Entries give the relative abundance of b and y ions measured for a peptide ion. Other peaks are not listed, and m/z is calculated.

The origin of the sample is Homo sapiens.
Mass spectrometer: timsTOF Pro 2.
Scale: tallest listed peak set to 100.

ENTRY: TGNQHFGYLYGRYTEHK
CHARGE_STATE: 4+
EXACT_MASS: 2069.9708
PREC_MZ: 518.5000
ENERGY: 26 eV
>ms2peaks
    527.259 100 y8++
    665.333 97 y10++
    767.378 95 y12++
    693.844 91 y11++
    514.262 79 y4
    284.172 68 y2
    583.801 63 y9++
    890.448 52 y7
    273.119 47 b3
    1166.595 45 y9
    538.237 38 b5
    985.469 27 y16++
    899.937 18 y14++
//

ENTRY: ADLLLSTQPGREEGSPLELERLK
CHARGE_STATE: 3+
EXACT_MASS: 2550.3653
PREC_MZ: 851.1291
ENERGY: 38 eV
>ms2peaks
    1013.532 100 y18++
    855.463 100 y15++
    499.306 76 y8++
    526.324 71 b5
    571.332 67 y10++
    300.155 66 b3
    576.822 63 b11++
    1084.636 61 y9
    970.016 59 y17++
    658.425 59 y5
    826.418 50 b16++
    413.239 48 b4
    997.604 45 y8
    1281.680 44 b12
    842.462 42 b8
    613.356 41 b6
    1126.616 41 y20++
    900.551 39 y7
    1070.074 37 y19++
    1554.776 35 b15
    787.467 33 y6
    1152.637 17 b11
//

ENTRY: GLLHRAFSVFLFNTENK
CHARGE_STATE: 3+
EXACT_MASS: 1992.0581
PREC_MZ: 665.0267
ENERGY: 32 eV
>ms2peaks
    441.751 100 b8++
    752.357 95 y6
    506.759 63 y8++
    564.819 61 b10++
    621.361 56 b11++
    855.442 55 y14++
    491.285 54 b9++
    289.182 53 b5++
    398.235 52 b7++
    605.289 47 y5
    1012.510 46 y8
    866.962 45 b15++
    491.246 44 y4
    433.224 43 y7++
    786.912 42 y13++
    865.441 40 y7
    911.984 38 y15++
    1198.610 37 y10
    1241.715 33 b11
    751.917 32 b13++
    981.563 30 b9
    802.441 28 b14++
    694.896 26 b12++
    421.256 25 b4
    882.494 25 b8
    1416.716 25 y12
    1111.578 24 y9
    648.394 23 b6
    1128.631 20 b10
    1502.827 20 b13
    795.462 5 b7
//

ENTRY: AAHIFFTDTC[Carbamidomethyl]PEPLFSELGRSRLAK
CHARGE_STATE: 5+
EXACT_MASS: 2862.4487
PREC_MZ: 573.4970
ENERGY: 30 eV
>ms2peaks
    737.430 100 y13++
    801.952 40 y14++
    393.224 40 b4
    632.362 38 y11++
    452.222 37 b8++
    558.828 37 y10++
    688.904 30 y12++
    280.140 29 b3
    540.293 29 b5
    1164.514 24 b10
    1004.484 23 b9
    850.478 23 y15++
    903.436 19 b8
    394.248 19 y7++
    788.409 16 b7
    687.361 11 b6
//

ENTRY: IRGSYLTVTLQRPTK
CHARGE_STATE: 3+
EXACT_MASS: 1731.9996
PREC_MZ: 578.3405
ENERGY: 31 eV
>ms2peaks
    690.393 100 b6
    577.309 90 b5
    791.441 63 b7
    694.904 53 b12++
    742.457 50 y6
    843.505 48 y7
    890.509 48 b8
    942.573 43 y8
    422.256 42 y7++
    396.224 42 b7++
    629.373 40 y5
    414.246 32 b4
    371.732 32 y6++
    578.856 32 y10++
    522.314 31 y9++
    732.414 30 y13++
    471.790 29 y8++
    445.758 29 b8++
    345.213 28 y3
    793.954 27 b14++
    743.430 25 b13++
    1043.621 25 y9
    345.700 24 b6++
    1232.700 19 b11
    991.557 18 b9
    501.314 16 y4
    496.282 6 b9++
//

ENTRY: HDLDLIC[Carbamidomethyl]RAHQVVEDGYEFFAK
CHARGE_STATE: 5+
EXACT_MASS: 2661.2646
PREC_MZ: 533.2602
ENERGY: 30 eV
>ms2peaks
    253.093 100 b2
    365.218 91 y3
    680.333 87 b11++
    779.401 55 b13++
    641.329 53 y5
    804.393 50 y6
    512.287 31 y4
    861.414 28 y7
    1094.541 22 b9
    481.204 18 b4
//

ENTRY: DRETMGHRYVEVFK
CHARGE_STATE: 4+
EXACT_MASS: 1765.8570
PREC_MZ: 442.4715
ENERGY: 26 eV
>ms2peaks
    573.759 100 b9++
    522.292 94 y4
    633.327 89 y10++
    621.361 82 y5
    737.349 81 b12++
    687.815 78 b11++
    392.716 76 y6++
    539.296 75 y8++
    294.181 74 y2
    690.288 74 b6
    393.250 69 y3
    492.227 67 b8++
    272.135 63 b2
    401.178 61 b3
    623.293 61 b10++
    567.806 59 y9++
    784.424 55 y6
    502.226 53 b4
//

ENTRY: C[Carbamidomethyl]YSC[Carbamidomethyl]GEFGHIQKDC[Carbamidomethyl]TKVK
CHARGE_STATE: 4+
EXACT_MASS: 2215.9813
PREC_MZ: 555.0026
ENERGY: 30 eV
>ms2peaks
    823.920 100 y14++
    730.888 72 y12++
    628.843 71 y10++
    657.353 56 y11++
    795.409 49 y13++
    324.101 48 b2
    947.451 44 y16++
    549.692 40 b9++
    635.354 38 y5
    246.181 36 y2
    560.313 35 y9++
    1339.519 34 b11
    750.381 33 y6
    411.133 32 b3
    1006.535 29 y8
    1098.377 28 b9
    903.935 28 y15++
    475.324 27 y4
    503.771 27 y8++
    1119.619 26 y9
    571.164 26 b4
    878.476 23 y7
    628.185 22 b5
    1211.461 22 b10
    757.228 18 b6
    1313.699 11 y11
    374.276 9 y3
    1256.678 4 y10
//